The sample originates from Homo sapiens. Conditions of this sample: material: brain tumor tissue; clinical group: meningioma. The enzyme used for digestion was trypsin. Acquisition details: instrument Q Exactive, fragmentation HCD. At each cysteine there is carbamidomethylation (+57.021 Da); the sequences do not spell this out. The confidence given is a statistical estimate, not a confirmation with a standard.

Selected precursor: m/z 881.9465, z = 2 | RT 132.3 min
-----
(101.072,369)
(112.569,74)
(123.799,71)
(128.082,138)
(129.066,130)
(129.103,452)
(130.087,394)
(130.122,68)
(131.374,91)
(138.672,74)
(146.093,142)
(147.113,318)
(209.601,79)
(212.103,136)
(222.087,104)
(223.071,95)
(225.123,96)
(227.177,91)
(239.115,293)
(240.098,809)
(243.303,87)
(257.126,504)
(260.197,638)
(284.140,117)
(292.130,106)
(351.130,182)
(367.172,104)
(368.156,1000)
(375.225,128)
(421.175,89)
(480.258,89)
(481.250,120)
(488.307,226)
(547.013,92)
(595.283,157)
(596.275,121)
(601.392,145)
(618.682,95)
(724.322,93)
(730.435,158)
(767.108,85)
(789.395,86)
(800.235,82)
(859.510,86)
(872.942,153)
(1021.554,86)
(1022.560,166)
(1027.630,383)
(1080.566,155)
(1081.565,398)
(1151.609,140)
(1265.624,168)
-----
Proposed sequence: QQQLDEYQELLDIK, 0.99
Elemental formula: C77H123N19O28
Precursor error: -0.0 ppm
Intensity explained: 64%
Bonds covered: 9 of 13
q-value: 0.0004
Species: Homo sapiens
Order not shown by the fragments: Q3-L4, D5-E6, Y7-Q8
Fragment ions:
-----
(101.072,369) a1
(112.569,74) ?
(123.799,71) ?
(128.082,138) ?
(129.066,130) ?
(129.103,452) y1-H2O
(130.087,394) y1-NH3
(130.122,68) ?
(131.374,91) ?
(138.672,74) ?
(146.093,142) ?
(147.113,318) y1
(209.601,79) ?
(212.103,136) ?
(222.087,104) ?
(223.071,95) ?
(225.123,96) ?
(227.177,91) int. LL
(239.115,293) b2-H2O
(240.098,809) b2-NH3
(243.303,87) ?
(257.126,504) b2
(260.197,638) y2
(284.140,117) ?
(292.130,106) int. YQ
(351.130,182) ?
(367.172,104) b3-H2O
(368.156,1000) b3-NH3
(375.225,128) y3
(421.175,89) ?
(480.258,89) b4-H2O
(481.250,120) ?
(488.307,226) y4
(547.013,92) ?
(595.283,157) b5-H2O
(596.275,121) b5-NH3
(601.392,145) y5
(618.682,95) ?
(724.322,93) b6-H2O
(730.435,158) y6
(767.108,85) ?
(789.395,86) ?
(800.235,82) ?
(859.510,86) ?
(872.942,153) precursor-H2O^2
(1021.554,86) y8
(1022.560,166) ?
(1027.630,383) ?
(1080.566,155) ?
(1081.565,398) ?
(1151.609,140) ?
(1265.624,168) y10
-----